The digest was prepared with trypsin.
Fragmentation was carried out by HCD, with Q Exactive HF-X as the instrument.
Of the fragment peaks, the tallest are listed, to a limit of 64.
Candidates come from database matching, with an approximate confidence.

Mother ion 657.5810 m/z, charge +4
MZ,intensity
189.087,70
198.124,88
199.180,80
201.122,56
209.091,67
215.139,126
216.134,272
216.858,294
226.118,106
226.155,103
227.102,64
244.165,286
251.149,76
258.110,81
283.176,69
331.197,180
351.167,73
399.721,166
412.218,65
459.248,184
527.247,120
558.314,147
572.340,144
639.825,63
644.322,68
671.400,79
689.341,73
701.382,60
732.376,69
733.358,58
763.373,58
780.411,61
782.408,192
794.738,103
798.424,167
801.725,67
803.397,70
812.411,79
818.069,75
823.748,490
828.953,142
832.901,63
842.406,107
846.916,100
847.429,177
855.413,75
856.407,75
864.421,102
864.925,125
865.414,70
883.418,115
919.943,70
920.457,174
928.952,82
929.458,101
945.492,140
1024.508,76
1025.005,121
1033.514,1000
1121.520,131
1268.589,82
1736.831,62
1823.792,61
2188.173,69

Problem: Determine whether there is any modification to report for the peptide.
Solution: No reportable modification.

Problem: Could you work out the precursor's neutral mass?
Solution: 2626.295 Da, where the mass equals 4 times (m/z − 1.00728).

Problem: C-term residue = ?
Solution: K, lysine.

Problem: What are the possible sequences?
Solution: SASTSKPEFEFSRLDFPELQSPK, 99%

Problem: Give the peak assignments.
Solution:
- 189.09: int ST
- 198.12: int SK-H2O
- 209.09: int PE-H2O
- 216.13: int SK
- 226.16: y2-H2O
- 227.10: int PE
- 244.17: y2
- 331.20: y3
- 399.72: y7²⁺
- 459.25: y4
- 572.34: y5
- 689.34: y17³⁺
- 701.38: y6
- 780.41: y7-H2O
- 782.41: y13²⁺
- 794.74: y20³⁺
- 798.42: y7
- 823.75: y21³⁺
- 832.90: b15-H2O²⁺
- 846.92: y14²⁺
- 847.43: y22³⁺
- 920.46: y15²⁺
- 945.49: y8
- 1024.51: y17-H2O²⁺
- 1025.01: y17-NH3²⁺
- 1033.51: y17²⁺

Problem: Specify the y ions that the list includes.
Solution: y2, y3, y4, y5, y6, y7, y8, y13, y14, y15, y17, y20, y21 and y22.